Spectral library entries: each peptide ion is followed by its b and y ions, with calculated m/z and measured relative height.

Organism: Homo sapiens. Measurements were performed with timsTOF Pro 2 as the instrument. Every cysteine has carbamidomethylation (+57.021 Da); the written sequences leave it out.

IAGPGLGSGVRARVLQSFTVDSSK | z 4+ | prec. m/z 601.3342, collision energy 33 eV
321.1768 100 y3
436.2038 46 y4
535.2722 46 y5
596.8491 100 b13 2+
636.3199 55 y6
710.3832 46 b9
719.3884 34 y13 2+
783.3883 49 y7
846.9732 28 y15 2+
870.4203 56 y8
934.5287 94 b19 2+
947.5107 63 y18 2+
1032.5635 63 y20 2+
1109.6006 44 y22 2+

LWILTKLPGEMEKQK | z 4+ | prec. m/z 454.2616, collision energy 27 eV
300.1707 67 b2
473.7368 72 y8 2+
532.3090 50 y4
644.8501 82 y11 2+
663.3494 34 y5
755.4814 36 b6
757.9342 78 y13 2+
849.4135 100 y7
946.4662 33 y8
1059.5503 30 y9
1288.6930 20 y11
1411.7654 5 b12

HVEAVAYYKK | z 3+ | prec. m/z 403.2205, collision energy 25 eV
237.1346 35 b2
275.2078 34 y2
301.1708 32 y4 2+
304.1635 23 b6 2+
336.6894 32 y5 2+
366.1772 30 b3
437.2143 49 b4
438.2711 35 y3
536.2827 34 b5
601.3344 54 y4
607.3198 31 b6
672.3715 100 y5
770.3832 19 b7
771.4399 22 y6
842.4771 2 y7
971.5197 12 y8

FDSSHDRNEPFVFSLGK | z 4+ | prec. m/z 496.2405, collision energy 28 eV
317.2183 100 y3
350.1347 58 b3
404.2504 53 y4
480.2019 74 b8 2+
544.7232 19 b9 2+
551.3188 56 y5
593.2496 81 b10 2+
650.3872 46 y6
666.7838 88 b11 2+
704.8646 25 y12 2+
716.3180 31 b12 2+
797.4556 60 y7
894.5084 47 y8
1332.5603 24 b11

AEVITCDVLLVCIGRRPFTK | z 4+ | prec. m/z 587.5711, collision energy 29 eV
300.1554 71 b3
413.2395 56 b4
431.2563 84 y7 2+
487.7983 73 y8 2+
514.2872 53 b5
617.3479 63 y10 2+
673.8899 100 y11 2+
730.4319 99 y12 2+
779.9661 52 y13 2+
789.3447 48 b7
837.4796 61 y14 2+
888.4131 40 b8
917.4949 63 y15 2+
968.0188 60 y16 2+
1024.5608 77 y17 2+

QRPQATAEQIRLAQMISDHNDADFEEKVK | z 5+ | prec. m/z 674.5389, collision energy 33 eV
246.1812 40 y2
341.6852 49 b6 2+
390.2185 32 y6 2+
503.3188 21 y4
510.2783 29 b4
581.3154 30 b5
597.7855 9 y10 2+
632.3614 33 y5
666.3149 27 y11 2+
682.3631 30 b6
723.8284 23 y12 2+
732.4075 61 b13 2+
753.4002 34 b7
767.3444 100 y13 2+
779.4298 19 y6
796.4368 58 b14 2+
823.8865 31 y14 2+
894.4567 35 y7
1019.5286 26 b18 2+
1045.4966 32 y18 2+
1080.5208 5 y9
1194.5637 27 y10
1533.6816 22 y13

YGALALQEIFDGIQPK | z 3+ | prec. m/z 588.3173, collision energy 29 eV
476.2504 44 b5
542.3297 59 y5
589.3344 70 b6
657.3566 57 y6
717.3930 22 b7
804.4250 44 y7
846.4356 87 b8
917.5091 100 y8
1046.5516 34 y9